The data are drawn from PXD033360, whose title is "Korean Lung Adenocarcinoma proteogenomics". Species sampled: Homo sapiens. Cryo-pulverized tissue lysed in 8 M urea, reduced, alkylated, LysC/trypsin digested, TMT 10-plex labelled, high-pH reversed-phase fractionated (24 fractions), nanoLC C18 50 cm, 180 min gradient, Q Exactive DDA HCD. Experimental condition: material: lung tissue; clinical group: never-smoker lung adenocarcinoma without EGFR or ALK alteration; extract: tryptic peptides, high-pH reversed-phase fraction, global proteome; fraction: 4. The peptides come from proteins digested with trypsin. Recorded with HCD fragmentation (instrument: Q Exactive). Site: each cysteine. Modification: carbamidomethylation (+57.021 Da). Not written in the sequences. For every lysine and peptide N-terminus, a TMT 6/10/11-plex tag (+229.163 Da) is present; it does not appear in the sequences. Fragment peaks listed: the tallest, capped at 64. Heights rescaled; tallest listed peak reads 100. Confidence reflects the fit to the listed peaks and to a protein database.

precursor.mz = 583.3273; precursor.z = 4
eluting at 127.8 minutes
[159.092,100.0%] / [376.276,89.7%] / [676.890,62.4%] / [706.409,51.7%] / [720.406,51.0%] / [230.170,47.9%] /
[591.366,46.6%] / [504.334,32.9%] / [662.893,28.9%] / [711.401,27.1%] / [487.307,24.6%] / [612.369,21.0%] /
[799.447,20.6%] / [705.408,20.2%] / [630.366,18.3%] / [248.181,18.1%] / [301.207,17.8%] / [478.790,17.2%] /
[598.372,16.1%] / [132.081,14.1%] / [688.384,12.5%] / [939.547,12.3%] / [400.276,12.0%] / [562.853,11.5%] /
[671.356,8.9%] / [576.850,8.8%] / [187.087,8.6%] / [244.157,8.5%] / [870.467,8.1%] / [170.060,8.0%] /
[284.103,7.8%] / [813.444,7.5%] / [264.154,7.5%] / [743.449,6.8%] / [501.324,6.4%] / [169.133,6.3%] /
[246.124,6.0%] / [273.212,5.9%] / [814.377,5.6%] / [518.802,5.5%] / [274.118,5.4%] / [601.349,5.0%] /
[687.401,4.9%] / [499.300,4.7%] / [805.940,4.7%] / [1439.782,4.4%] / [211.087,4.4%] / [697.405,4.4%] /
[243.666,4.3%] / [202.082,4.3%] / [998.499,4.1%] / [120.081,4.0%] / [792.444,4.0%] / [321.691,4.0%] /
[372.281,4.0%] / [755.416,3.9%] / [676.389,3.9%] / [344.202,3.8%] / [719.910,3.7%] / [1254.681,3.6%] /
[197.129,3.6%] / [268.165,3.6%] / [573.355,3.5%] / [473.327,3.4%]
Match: AVTELGRPVAESWNSQK
Certainty: almost certain, 99%
Also possible: nothing close
Monoisotopic mass: 2329.2796 Da; Cleavages seen: 14 of 16; Protein match: HLA class II histocompatibility antigen, DR beta 3 chain (HLA-DRB3, P79483); Location: 78-94; Measured neutral mass: 2329.280 Da
Peak annotations:
m/z 159.092: imm(W)
m/z 169.133: PV-CO internal
m/z 197.129: PV internal
m/z 202.082: NS internal
m/z 230.170: tag ion
m/z 244.157: y2-NH3²⁺
m/z 246.124: SW-CO internal
m/z 268.165: PVA internal
m/z 273.212: a1
m/z 274.118: SW internal
m/z 301.207: b1
m/z 344.202: y4-H2O²⁺
m/z 372.281: a2
m/z 376.276: y1
m/z 400.276: b2
m/z 473.327: a3
m/z 478.790: b7²⁺
m/z 487.307: y2-NH3
m/z 501.324: b3
m/z 504.334: y2
m/z 518.802: b8-NH3²⁺
m/z 573.355: y3-H2O
m/z 576.850: b9²⁺
m/z 591.366: y3
m/z 612.369: b10²⁺
m/z 630.366: b4
m/z 676.890: b11²⁺
m/z 687.401: y4-H2O
m/z 688.384: y4-NH3
m/z 705.408: y4
m/z 711.401: b12-H2O²⁺
m/z 720.406: b12²⁺
m/z 743.449: b5
m/z 813.444: b13²⁺
m/z 870.467: b14²⁺
m/z 939.547: b7-NH3